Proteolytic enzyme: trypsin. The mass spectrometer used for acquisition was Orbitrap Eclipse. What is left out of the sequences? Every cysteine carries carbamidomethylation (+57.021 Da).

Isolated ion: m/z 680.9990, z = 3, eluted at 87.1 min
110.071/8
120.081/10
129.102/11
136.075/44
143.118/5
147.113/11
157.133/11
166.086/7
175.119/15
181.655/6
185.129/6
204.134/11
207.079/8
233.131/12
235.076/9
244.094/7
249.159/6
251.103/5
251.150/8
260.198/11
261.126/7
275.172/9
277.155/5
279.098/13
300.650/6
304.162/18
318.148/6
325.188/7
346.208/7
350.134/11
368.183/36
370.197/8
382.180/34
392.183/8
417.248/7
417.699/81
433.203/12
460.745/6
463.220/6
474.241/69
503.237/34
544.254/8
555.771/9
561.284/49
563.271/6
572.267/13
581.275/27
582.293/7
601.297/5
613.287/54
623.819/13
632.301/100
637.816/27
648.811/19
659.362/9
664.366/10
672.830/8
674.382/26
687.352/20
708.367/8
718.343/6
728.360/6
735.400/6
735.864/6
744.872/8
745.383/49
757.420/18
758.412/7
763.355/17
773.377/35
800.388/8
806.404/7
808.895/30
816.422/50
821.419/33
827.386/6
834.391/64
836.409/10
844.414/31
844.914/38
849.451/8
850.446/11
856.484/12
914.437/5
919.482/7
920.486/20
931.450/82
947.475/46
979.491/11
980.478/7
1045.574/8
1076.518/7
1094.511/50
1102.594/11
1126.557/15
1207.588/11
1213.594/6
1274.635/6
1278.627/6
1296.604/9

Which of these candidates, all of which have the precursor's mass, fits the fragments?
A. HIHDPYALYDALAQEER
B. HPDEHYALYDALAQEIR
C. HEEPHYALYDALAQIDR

Answer: A (HIHDPYALYDALAQEER). Count of matched b and y ions: 24 for A, 2 for B and 1 for C.

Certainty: very high
Peaks accounted for: 110.071 [immonium H], 136.075 [immonium Y], 157.133 [int AL-CO], 175.119 [y1], 185.129 [int AL], 233.131 [int PY-CO], 249.159 [int LY-CO], 251.103 [int YD-CO], 251.150 [b2], 261.126 [int PY], 277.155 [int LY], 279.098 [int YD], 300.650 [b5²⁺], 304.162 [y2], 350.134 [int YDA], 370.197 [b3-H2O], 382.180 [b6²⁺], 392.183 [int LYD], 417.699 [b7²⁺], 433.203 [y3], 463.220 [int ALYD], 474.241 [b8²⁺], 503.237 [b4], 555.771 [b9²⁺], 613.287 [b10²⁺], 632.301 [y5], 648.811 [b11²⁺], 728.360 [y6-NH3], 745.383 [y6], 763.355 [b6], 816.422 [y7], 827.386 [y14²⁺], 834.391 [b7], 919.482 [a8], 931.450 [y8], 947.475 [b8], 1094.511 [y9], 1207.588 [y10], 1278.627 [y11], 1296.604 [b11]
Looks chimeric with: INHVHTGGNSSGIVDGAALVM[+15.9949]IGSAAAGK/4 at m/z 680.85, with 147.113 [y1], 204.134 [y2], 275.172 [y3], 346.208 [y4], 417.248 [y5], 674.382 [y8], 821.419 [y9], 920.486 [y10]